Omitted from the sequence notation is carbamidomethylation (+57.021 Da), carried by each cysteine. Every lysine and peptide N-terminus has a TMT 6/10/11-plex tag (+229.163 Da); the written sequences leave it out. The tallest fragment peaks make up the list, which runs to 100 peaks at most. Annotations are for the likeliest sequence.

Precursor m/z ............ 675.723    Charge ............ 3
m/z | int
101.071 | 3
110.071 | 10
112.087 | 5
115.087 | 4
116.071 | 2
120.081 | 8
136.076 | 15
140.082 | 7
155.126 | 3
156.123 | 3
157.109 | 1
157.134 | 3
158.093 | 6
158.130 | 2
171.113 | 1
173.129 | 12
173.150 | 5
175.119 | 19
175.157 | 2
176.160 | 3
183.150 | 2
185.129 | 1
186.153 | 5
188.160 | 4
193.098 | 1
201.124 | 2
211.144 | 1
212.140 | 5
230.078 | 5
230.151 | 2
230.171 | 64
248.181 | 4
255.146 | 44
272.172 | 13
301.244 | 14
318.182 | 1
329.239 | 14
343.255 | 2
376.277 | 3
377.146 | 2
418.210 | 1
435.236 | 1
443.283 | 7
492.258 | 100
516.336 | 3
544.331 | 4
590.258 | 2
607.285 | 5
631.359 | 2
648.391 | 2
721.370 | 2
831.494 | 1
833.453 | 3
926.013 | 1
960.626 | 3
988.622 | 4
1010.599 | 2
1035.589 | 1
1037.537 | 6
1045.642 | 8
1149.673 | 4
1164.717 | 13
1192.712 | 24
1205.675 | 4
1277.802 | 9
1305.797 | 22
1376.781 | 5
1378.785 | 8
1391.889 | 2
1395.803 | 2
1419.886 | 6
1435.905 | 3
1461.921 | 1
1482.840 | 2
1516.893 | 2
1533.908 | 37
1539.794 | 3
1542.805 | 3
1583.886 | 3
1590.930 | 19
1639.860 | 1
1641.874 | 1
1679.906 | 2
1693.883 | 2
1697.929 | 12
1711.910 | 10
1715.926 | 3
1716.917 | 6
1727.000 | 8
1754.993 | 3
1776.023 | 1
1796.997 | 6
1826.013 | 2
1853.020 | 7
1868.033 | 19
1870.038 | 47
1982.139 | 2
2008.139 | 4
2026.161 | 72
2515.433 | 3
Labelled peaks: R-NH3 immonium = 112.087, F immonium = 120.081, Y immonium = 136.076, y1-H2O+ = 157.109, y1-NH3+ = 158.093, y1+ = 175.119, whole tag = 230.171, y2-NH3+ = 255.146, y2+ = 272.172, a1+ = 301.244, internal-GFL = 318.182, b1+ = 329.239, y3-NH3+ = 418.210, y3+ = 435.236, b2+ = 443.283, y4+ = 492.258, a3+ = 516.336, b3+ = 544.331, y5-NH3+ = 590.258, y5+ = 607.285, b4+ = 631.359, y7+ = 833.453, a5+ = 960.626, b5+ = 988.622, y9+ = 1037.537, b6+ = 1045.642, a7+ = 1164.717, b7+ = 1192.712, a8+ = 1277.802, b8+ = 1305.797, y10-H2O+ = 1376.781, b10-NH3+ = 1516.893, b10+ = 1533.908, b11+ = 1590.930, y13-NH3+ = 1679.906
Call: VNTSKGFLIDGYPR - 99%
Protein: Adenylate kinase isoenzyme 1 (AK1, P00568)
Taxon: Homo sapiens
Observed mass: 2024.147 Da
Stretches of unproven order: none

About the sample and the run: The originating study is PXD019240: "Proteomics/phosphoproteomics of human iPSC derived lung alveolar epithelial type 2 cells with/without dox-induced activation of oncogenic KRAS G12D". The analysed material came from Homo sapiens. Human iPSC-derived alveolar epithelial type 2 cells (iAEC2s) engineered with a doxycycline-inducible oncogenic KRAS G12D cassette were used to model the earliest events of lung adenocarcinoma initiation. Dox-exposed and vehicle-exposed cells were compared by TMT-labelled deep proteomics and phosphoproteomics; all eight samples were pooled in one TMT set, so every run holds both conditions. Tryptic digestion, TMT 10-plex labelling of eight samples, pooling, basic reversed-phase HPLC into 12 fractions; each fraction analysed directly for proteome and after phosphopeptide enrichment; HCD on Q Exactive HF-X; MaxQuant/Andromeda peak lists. Sample details: strain: iPSC line with NKX2-1 GFP and SFTPC tdTomato reporters; material: iPSC-derived alveolar epithelial type 2 cells; genotype: doxycycline-inducible KRAS G12D in AAVS1; extract: whole proteome; tmt mix: doxycycline vs vehicle. Protease: trypsin. Measurements were performed with Q Exactive HF-X as the instrument. Fragments with a clear isotope pattern were recalculated as singly charged ions.